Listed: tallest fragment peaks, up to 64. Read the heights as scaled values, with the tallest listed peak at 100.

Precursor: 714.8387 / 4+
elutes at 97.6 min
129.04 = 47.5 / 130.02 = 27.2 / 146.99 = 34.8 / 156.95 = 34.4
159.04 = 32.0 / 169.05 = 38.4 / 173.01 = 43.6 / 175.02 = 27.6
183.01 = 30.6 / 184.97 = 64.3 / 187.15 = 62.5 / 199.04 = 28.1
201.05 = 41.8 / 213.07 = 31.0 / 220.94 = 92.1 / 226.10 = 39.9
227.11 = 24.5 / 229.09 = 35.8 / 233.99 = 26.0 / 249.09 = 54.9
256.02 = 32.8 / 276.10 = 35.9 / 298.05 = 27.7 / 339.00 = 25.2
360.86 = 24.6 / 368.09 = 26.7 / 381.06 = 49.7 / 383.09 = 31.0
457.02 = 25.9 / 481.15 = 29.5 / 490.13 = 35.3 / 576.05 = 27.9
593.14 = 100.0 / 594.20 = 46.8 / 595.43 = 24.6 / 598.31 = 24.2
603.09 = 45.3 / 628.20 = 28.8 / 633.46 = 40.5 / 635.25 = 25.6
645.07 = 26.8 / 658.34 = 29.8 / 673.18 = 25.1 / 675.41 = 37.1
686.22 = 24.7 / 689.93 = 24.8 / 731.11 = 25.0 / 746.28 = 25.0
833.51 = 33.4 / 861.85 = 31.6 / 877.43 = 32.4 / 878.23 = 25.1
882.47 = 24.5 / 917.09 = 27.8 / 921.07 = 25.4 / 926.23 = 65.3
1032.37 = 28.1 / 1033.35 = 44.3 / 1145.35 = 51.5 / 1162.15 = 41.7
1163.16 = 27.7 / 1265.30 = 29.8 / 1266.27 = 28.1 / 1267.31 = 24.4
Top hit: VSSPVASGM(ox)SSPSGGSTVSFSHTLPDFSK (0.90)
Mods: oxidation on M9; Molecular formula: C122H190N32O45S; Explained intensity: 30%; From protein: Tensin-1 (TNS1, Q9HBL0); Residues: 1515-1543; Taxon: Homo sapiens; Residues the ladder does not order: V1-S2, P4-S7, G8-S11, S13-V18, S19-L24, P25-D26
Fragment assignments:
- y1-18, 129.04
- y1, 146.99
- a2, 159.04
- b2, 187.15
- y2, 233.99
- b3-18, 256.02
- y3, 381.06
- y5, 593.14
- y5 iso1, 594.20
- b7, 628.20
- y11^2+, 633.46
- y26^3+, 861.85
- y17^2+, 877.43
- y18^2+, 926.23
- y11, 1265.30
- y11 iso1, 1266.27

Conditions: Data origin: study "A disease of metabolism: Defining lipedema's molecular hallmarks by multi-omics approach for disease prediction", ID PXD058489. The sample under study is from Homo sapiens. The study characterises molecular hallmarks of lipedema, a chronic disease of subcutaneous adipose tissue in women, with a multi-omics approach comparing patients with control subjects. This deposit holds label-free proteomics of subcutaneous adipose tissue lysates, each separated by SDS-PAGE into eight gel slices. Recorded for this sample: run type: fraction series; material: subcutaneous adipose tissue; fraction: gel slice 1. Proteolysis: trypsin. Recorded on Orbitrap Fusion Lumos. Fragment masses are of low resolution, good to about 0.5 m/z.